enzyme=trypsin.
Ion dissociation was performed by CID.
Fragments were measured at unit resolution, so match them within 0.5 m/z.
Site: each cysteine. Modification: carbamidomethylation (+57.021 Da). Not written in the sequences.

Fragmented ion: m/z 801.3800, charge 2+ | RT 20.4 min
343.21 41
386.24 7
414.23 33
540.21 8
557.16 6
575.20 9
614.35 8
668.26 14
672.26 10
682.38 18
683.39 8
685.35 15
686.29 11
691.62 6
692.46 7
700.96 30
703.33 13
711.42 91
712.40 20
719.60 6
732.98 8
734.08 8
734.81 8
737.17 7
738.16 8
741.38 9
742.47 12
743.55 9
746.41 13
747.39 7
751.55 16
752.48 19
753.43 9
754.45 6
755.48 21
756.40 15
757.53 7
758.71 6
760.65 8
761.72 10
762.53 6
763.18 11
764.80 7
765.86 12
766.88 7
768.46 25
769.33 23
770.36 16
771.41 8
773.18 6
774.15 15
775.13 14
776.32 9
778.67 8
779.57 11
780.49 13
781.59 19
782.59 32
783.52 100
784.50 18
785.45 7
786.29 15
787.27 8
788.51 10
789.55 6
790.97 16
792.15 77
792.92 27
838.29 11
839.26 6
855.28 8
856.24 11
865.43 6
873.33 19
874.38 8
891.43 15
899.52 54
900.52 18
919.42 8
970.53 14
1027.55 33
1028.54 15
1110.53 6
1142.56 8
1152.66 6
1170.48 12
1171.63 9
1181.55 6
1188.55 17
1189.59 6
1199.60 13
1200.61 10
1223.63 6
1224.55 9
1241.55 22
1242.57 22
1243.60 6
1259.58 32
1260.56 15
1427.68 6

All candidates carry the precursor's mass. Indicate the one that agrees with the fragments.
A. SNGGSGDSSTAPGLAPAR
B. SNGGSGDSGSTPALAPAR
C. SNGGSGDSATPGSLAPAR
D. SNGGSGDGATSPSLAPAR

The answer is D, SNGGSGDGATSPSLAPAR.

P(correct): 0.99
Labelled peaks:
343.21,y3
386.24,b5-NH3
414.23,y4
557.16,b7-H2O
575.20,b7
614.35,y6
685.35,b9-H2O
700.96,y16++
703.33,b9
711.42,y7
712.40,y7 13C
780.49,y8-H2O
786.29,b10-H2O
792.15,precursor-H2O++
873.33,b11-H2O
874.38,b11-H2O 13C
891.43,b11
899.52,y9
900.52,y9 13C
970.53,y10
1027.55,y11
1028.54,y11 13C
1142.56,y12
1170.48,b14-H2O
1171.63,b14-H2O 13C
1181.55,y13-H2O
1188.55,b14
1189.59,b14 13C
1199.60,y13
1200.61,y13 13C
1241.55,b15-H2O
1259.58,b15
1260.56,b15 13C
1427.68,b17